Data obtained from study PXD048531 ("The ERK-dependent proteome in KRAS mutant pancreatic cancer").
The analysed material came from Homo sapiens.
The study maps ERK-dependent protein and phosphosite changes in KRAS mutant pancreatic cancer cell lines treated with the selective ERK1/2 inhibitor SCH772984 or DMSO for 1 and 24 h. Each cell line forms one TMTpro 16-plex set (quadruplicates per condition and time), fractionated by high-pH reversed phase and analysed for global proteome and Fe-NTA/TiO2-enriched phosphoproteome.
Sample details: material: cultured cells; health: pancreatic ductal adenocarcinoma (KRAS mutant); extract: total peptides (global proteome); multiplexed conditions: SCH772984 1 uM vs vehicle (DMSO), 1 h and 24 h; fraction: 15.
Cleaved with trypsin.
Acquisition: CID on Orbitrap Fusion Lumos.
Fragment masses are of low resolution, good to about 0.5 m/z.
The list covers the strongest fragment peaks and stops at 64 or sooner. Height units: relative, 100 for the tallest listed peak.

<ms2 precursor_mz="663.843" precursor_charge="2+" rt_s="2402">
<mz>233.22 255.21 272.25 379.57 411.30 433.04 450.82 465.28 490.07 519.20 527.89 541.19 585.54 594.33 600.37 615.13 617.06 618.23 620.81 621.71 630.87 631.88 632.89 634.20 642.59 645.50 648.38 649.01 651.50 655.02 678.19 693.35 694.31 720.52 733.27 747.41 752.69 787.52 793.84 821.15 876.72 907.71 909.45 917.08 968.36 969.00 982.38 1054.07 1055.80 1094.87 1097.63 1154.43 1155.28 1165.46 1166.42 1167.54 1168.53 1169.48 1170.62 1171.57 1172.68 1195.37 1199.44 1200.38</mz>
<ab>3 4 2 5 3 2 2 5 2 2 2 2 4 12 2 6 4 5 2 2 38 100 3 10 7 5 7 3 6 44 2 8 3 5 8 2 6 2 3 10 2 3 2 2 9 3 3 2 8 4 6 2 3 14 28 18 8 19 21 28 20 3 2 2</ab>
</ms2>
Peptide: (tmtpro)-C(cam)EVQFSPR - very strong
Intensity explained: 20%; Bonds covered: 6 of 7; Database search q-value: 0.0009; Species: Homo sapiens; Residues whose order the peaks leave open: P7-R8
Labelled peaks: 272.25 [y(2)]; 465.28 [b(1)]; 594.33 [b(2)]; 634.20 [y(5)]; 655.02 [p-H2O(2+)]; 693.35 [b(3)]; 694.31 [b(3)+i]; 733.27 [y(6)]; 821.15 [b(4)]; 968.36 [b(5)]